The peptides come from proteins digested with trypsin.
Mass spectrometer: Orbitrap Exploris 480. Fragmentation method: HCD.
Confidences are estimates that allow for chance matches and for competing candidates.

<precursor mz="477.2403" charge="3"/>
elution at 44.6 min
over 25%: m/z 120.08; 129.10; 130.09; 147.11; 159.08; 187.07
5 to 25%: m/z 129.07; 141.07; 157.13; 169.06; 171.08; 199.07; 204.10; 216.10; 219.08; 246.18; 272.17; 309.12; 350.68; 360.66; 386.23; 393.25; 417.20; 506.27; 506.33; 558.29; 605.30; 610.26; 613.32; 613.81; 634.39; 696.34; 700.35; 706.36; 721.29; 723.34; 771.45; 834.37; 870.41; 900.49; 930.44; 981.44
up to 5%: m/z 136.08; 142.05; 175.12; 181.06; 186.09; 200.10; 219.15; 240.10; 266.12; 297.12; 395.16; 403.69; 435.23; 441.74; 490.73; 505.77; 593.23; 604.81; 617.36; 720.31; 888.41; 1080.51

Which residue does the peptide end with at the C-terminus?
Lysine, symbol K.

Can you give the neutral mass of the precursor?
Neutral mass = 3 × (m/z − 1.00728) = 1428.699 Da.

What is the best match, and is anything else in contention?
1. DAQSQEHQIFVK [confident]

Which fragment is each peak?
imm(F) = 120.08, y1-18 = 129.10, y1-17 = 130.09, y1 = 147.11, a2 = 159.08, b2-18 = 169.06, b2 = 187.07, int(AQ) = 200.10, int(QS) = 216.10, y2 = 246.18, int(HQ) = 266.12, b3-18 = 297.12, y6^2 = 386.23, y3 = 393.25, int(QEH) = 395.16, y7-18^2 = 441.74, y8-18^2 = 505.77, y8-17^2 = 506.27, y4 = 506.33, y9^2 = 558.29, y10-18^2 = 613.32, y10-17^2 = 613.81, y5-17 = 617.36, y5 = 634.39, y6 = 771.45, y7 = 900.49

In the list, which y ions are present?
y1, y2, y3, y4, y5, y6, y7 and y9.

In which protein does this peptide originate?
PGG domain-containing protein (AXG93_3384s1430, A0A176WF08), residues 545 to 556.

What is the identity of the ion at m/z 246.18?
It is y2 at m/z 246.18: the last 2 residues (VK), charge 1+.